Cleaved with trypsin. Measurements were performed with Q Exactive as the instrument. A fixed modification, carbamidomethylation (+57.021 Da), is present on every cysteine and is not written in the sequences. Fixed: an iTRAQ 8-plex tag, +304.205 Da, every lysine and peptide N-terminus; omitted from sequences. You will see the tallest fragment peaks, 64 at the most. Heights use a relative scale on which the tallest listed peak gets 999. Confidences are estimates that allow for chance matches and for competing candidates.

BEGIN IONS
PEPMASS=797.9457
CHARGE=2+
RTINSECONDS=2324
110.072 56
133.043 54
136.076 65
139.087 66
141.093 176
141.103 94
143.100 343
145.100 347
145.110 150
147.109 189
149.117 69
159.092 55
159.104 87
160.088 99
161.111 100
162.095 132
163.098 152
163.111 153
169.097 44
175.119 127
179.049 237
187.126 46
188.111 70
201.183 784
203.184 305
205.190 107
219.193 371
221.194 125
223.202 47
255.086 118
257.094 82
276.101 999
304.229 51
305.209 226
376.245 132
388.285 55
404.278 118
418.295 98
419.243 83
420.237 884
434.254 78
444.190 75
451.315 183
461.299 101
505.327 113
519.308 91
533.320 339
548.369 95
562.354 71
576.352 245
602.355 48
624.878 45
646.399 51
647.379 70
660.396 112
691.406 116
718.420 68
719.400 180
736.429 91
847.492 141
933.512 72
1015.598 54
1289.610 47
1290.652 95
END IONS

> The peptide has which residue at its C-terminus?
C, that is, cysteine.

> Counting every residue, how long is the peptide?
Number of residues: 8.

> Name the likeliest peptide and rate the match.
  DIWKPAPC [0.99]

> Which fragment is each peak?
C(cam) immonium at 133.043, W immonium at 159.092, y_1 at 179.049, y_2 at 276.101, cleaved tag at 305.209, b_1 at 420.237, y_4 at 444.190, a_2 at 505.327, b_2 at 533.320, b_4++ at 576.352, b_5++ at 624.878, b_6++ at 660.396, a_3 at 691.406, b_3 at 719.400

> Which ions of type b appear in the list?
b1, b2, b3, b4, b5 and b6.

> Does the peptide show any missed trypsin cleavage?
Count: 0.

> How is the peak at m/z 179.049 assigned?
The peak at m/z 179.049 is y_1: the last residue (C), charge 1+.

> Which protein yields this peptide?
Collagen alpha-2(V) chain (COL5A2, P05997), residues 52 to 59.